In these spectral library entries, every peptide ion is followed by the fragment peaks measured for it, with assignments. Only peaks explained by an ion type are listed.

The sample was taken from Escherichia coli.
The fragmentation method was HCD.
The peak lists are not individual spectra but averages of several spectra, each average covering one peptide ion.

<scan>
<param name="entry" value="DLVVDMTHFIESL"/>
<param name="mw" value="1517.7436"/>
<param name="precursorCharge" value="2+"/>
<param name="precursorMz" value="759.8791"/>
<mz>110.072 120.081 132.103 171.150 199.145 201.124 219.135 229.119 328.188 330.168 386.183 427.259 485.182 527.261 911.438 1030.507 1058.503 1092.506 1171.595 1191.578 1300.631</mz>
<rel_int>7.4 14.3 32.3 11.5 4.3 93.6 39.1 100.0 38.2 6.1 4.6 4.1 5.7 4.4 4.2 3.7 16.1 6.5 9.1 11.4 7.5</rel_int>
<assignment>"immonium H" "immonium F" "y1" "int. VV-CO" "int. VV" "a2" "y2" "b2" "b3" "y3-H2O" "int. THF" "b4" "int. DMTH" "int. HFIE" "b8" "a9" "b9" "y9" "b10" "y10" "b11"</assignment>
</scan>
Estimated confidence: 0.99

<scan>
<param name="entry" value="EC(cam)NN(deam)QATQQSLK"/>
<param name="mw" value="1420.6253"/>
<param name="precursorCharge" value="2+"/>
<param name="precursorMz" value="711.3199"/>
<mz>101.071 102.055 129.103 130.087 133.043 147.113 173.092 202.082 230.078 257.126 260.198 262.086 272.070 290.081 347.229 458.260 475.290 501.142 586.322 603.347 629.198 704.391 775.432 886.470 903.494 1018.528 1132.565</mz>
<rel_int>23.2 36.8 64.5 44.8 31.3 100.0 50.7 23.8 54.0 22.8 35.9 32.4 79.5 33.2 66.8 52.3 57.9 32.2 36.5 31.3 24.7 81.9 60.1 35.0 32.4 32.1 29.8</rel_int>
<assignment>"immonium Q" "a1" "y1-H2O" "y1-NH3" "immonium C(cam)" "y1" "int. AT" "int. NN(deam)-CO" "int. NN(deam)" "int. QQ" "y2" "a2" "b2-H2O" "b2" "y3" "y4-NH3" "y4" "b4-H2O" "y5-NH3" "y5" "b5-H2O" "y6" "y7" "y8-NH3" "y8" "y9" "y10"</assignment>
</scan>
Estimated confidence: 0.90
Next best: EC(cam)N(deam)NQATQQSLK (prob. 0.10)

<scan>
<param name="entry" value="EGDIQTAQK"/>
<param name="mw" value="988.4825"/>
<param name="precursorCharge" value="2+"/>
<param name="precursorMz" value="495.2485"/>
<mz>101.071 102.055 129.102 130.087 147.113 159.077 169.061 200.103 212.103 214.156 230.114 242.150 257.161 258.145 275.172 284.088 302.099 346.209 447.257 557.305 558.289 575.315 688.399</mz>
<rel_int>57.6 43.5 69.0 41.5 78.5 22.8 55.2 24.1 25.5 19.4 21.7 17.0 51.9 85.6 44.9 67.4 26.4 59.9 100.0 39.0 96.9 67.8 19.1</rel_int>
<assignment>"immonium Q" "a1" "y1-H2O" "y1-NH3" "y1" "a2" "b2-H2O" "int. AQ" "int. QT-H2O" "int. IQ-CO" "int. QT" "int. IQ" "y2-H2O" "y2-NH3" "y2" "b3-H2O" "b3" "y3" "y4" "y5-H2O" "y5-NH3" "y5" "y6"</assignment>
</scan>
Estimated confidence: 0.99